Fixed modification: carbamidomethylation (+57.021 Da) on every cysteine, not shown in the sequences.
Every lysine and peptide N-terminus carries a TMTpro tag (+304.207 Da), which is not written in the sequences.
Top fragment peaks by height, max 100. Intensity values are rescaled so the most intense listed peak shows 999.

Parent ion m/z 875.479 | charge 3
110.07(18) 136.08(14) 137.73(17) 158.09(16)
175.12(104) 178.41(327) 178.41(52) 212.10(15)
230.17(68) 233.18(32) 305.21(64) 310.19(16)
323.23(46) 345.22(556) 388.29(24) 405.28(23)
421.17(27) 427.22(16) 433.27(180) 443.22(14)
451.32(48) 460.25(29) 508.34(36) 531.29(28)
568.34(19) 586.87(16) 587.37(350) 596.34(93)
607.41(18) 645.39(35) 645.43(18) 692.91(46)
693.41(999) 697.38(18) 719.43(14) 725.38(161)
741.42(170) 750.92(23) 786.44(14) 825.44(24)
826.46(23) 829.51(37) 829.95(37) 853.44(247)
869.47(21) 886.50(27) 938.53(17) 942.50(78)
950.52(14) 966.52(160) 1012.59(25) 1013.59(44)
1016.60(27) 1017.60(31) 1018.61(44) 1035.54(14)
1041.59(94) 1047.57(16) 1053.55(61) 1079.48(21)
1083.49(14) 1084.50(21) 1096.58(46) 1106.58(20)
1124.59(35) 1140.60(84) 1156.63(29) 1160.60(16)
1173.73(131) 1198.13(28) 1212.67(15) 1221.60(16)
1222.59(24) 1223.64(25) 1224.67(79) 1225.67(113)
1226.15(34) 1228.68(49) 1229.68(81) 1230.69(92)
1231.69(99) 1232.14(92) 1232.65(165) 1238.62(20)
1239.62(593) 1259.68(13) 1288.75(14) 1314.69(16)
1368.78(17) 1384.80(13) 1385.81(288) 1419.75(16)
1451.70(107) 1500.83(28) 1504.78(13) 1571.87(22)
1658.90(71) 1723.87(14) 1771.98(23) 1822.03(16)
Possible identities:
1. QYEQISADPDKPLADGIR, 0.99
Intensity explained: 71%; From protein: Transcription elongation factor SPT6 (SUPT6H, Q7KZ85); Neutral mass: 2623.415 Da
Annotation:
mz,ion
175.12,y1
345.22,y3
460.25,y4
531.29,y5
741.42,y7
1173.73,y8
587.37,y8++
1288.75,y9
1385.81,y10
693.41,y10++
1500.83,y11
750.92,y11++
1571.87,y12
786.44,y12++
1658.90,y13
829.95,y13++
1771.98,y14
886.50,y14++
950.52,y15++
1096.58,y17++
433.27,b1
596.34,b2
725.38,b3
853.44,b4
966.52,b5
1053.55,b6
1124.59,b7
1239.62,b8
1451.70,b10
942.50,b11++
1047.57,b13++
1140.60,b15++
1225.67,b17++
158.09,y1-NH3
443.22,y4-NH3
1368.78,y10-NH3
1035.54,b6-H2O
1106.58,b7-H2O
1221.60,b8-H2O
1222.59,b8-NH3
1160.60,b16-NH3++
405.28,a1
568.34,a2
697.38,a3
825.44,a4
938.53,a5
869.47,precursor-H2O+++
421.17,internal-YEQ
645.39,internal-PDK
136.08,Imm-Y
305.21,cleaved tag

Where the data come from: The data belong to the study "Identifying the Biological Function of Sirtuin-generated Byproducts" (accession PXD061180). Derived from Homo sapiens. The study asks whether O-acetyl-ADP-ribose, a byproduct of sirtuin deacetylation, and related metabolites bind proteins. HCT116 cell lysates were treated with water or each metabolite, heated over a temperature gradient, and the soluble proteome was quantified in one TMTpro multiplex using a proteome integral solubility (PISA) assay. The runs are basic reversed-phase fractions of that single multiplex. Sample details: strain: HCT116; material: cell lysate; extract: soluble fraction after 48-58 °C heat gradient; multiplexed treatments: water control, O-acetyl-ADP-ribose, ADP-ribose, nicotinamide, NAD, AMP (1 mM each). Enzymatic digestion was performed using trypsin. Instrument used: Orbitrap Fusion Lumos. Fragmentation used: HCD.